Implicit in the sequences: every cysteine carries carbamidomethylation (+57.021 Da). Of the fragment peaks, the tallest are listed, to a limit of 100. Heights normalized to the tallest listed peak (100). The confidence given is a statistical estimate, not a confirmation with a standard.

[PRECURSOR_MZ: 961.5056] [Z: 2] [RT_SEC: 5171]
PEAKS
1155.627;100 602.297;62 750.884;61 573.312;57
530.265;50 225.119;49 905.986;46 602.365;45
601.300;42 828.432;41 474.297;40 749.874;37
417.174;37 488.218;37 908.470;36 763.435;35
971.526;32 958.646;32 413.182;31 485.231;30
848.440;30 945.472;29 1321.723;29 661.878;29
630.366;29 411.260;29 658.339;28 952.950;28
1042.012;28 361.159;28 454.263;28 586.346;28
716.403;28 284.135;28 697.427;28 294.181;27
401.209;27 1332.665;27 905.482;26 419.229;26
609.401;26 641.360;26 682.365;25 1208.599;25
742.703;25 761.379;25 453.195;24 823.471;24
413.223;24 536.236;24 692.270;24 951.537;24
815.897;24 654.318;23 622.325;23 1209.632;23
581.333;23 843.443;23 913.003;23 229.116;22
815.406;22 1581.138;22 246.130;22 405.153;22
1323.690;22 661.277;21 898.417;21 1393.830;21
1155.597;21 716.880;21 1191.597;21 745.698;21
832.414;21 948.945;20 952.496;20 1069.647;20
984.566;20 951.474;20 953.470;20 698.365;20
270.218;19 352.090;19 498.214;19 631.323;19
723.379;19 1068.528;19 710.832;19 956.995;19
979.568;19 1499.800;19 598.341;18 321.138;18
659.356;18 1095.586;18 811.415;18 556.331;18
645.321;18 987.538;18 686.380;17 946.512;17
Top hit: DLMGLAINDSFLSASLVR
ID confidence: 90%
Chemical formula: C84H140N22O27S; Mass error: -0.7 ppm; Intensity explained: 12%; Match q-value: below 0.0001; Neutral mass: 1920.997 Da; Order not shown by the fragments: D1-L2, M3-G4, I7-N8, S10-A14, S15-R18
Annotation:
b2 229.116
b4 417.174
y4 474.297
b5 530.265
b6 601.300
b8-17 811.415
b8 828.432
p-18^2+ 952.496
y9 979.568
y11-17 1191.597
y12 1321.723

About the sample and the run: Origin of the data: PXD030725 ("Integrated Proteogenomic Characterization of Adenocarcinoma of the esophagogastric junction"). The material is from Homo sapiens. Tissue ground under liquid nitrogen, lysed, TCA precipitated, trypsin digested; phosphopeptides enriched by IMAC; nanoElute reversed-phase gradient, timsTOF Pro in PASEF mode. Conditions of this sample: material: esophagogastric junction tissue. The peptides come from proteins digested with trypsin.